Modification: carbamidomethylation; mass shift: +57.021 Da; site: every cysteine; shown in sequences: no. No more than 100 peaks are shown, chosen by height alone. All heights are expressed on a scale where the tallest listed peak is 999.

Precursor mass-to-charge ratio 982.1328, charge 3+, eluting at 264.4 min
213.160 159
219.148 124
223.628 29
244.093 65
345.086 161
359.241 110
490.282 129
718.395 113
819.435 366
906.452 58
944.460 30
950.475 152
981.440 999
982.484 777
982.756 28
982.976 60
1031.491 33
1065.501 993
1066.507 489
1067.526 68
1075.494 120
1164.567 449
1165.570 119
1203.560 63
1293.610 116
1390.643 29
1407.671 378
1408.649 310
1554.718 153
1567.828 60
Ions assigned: 213.160: b2, 244.093: internal NE, 359.241: y3, 490.282: y4, 718.395: y6, 819.435: y7, 944.460: b9, 950.475: y8, 1065.501: y9, 1066.507: y9 M+1, 1075.494: b10, 1164.567: y10, 1165.570: y10 M+1, 1293.610: y11, 1390.643: b13, 1407.671: y12, 1554.718: y13
Call: LVEAQSNMAMLTTFNEVDMTEVMALR
Match probability: 99%
Precursor error: -2.9 ppm; Intensity explained: 59%; Bonds covered: 13 of 25; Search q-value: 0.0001; From protein: Dihydrolipoyllysine-residue succinyltransferase component of 2-oxoglutarate dehydrogenase complex (sucB, Q88FB0); Protein positions: 193-218; Taxon: Pseudomonas putida; Observed mass: 2943.377 Da; Order not shown by the fragments: L1-V2, E3-A9, L11-T13, E21-V22, A24-R26

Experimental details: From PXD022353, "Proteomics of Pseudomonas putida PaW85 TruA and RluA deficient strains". In terms of species, the sample is from Pseudomonas putida KT2440. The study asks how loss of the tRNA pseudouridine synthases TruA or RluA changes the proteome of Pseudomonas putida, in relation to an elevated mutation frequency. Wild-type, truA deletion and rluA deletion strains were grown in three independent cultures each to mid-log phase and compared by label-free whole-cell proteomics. Conditions of this sample: strain: PaW85 (KT2440 isogenic); material: whole cells; genotype: wild type; medium: M9 glucose + casamino acids; time: mid-log phase. The digest was prepared with trypsin. Mass spectrometer used: LTQ Orbitrap XL.